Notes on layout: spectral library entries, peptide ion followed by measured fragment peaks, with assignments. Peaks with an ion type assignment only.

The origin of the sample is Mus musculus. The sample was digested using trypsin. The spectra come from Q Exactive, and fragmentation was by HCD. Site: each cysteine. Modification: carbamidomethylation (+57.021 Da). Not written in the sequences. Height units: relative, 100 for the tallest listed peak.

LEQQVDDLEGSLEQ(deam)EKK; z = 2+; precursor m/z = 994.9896
(147.112, 8) y1
(215.139, 24) a2
(240.098, 39) int EQ-H2O
(243.134, 33) b2
(257.124, 40) int QQ
(258.108, 11) int EQ
(259.092, 10) int EQ(deam)
(275.208, 16) y2
(371.192, 36) b3
(404.249, 12) y3
(499.251, 42) b4
(533.294, 15) y4
(598.320, 17) b5
(662.335, 16) y5
(862.457, 12) y7
(864.921, 19) y15-H2O++
(865.420, 26) y15-NH3++
(919.472, 57) y8
(985.975, 12) precursor-H2O++
(1048.518, 37) y9
(1161.604, 18) y10
(1276.631, 35) y11
(1391.660, 100) y12
(1472.713, 17) y13-H2O
(1490.731, 76) y13
(1601.763, 13) y14-NH3
(1618.784, 15) y14
Confidence in the match: 99%

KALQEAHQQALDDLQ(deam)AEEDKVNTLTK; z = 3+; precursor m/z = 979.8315
(230.149, 23) y2-H2O
(248.160, 85) y2
(313.222, 27) b3
(462.292, 48) y4
(553.290, 59) b10++
(576.333, 24) y5
(667.343, 30) b12++
(724.857, 82) b13++
(725.358, 99) b13++ 13C
(778.417, 44) b7
(803.496, 32) y7
(845.919, 59) b15++
(860.426, 26) y15++
(881.441, 23) b16++
(906.468, 31) b8
(974.153, 28) precursor-NH3+++
(1016.514, 24) y18++
(1047.569, 42) y9
(1123.532, 22) b20-NH3++
(1176.606, 45) y10
(1177.613, 48) y10 13C
(1218.668, 31) b11
(1230.620, 22) y11-NH3
(1247.654, 100) y11
(1376.691, 32) y12
(1489.774, 23) y13
(1719.837, 25) y15
Confidence in the match: 95%

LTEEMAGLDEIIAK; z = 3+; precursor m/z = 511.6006
(129.102, 59) y1-H2O
(130.086, 29) y1-NH3
(147.113, 48) y1
(187.144, 17) a2
(197.128, 26) b2-H2O
(215.139, 33) b2
(218.150, 70) y2
(326.171, 18) b3-H2O
(331.233, 43) y3
(444.318, 34) y4
(455.214, 14) b4-H2O
(473.224, 33) b4
(573.361, 27) y5
(586.253, 13) b5-H2O
(688.388, 100) y6
(858.492, 33) y8
(929.530, 13) y9
Confidence in the match: 99%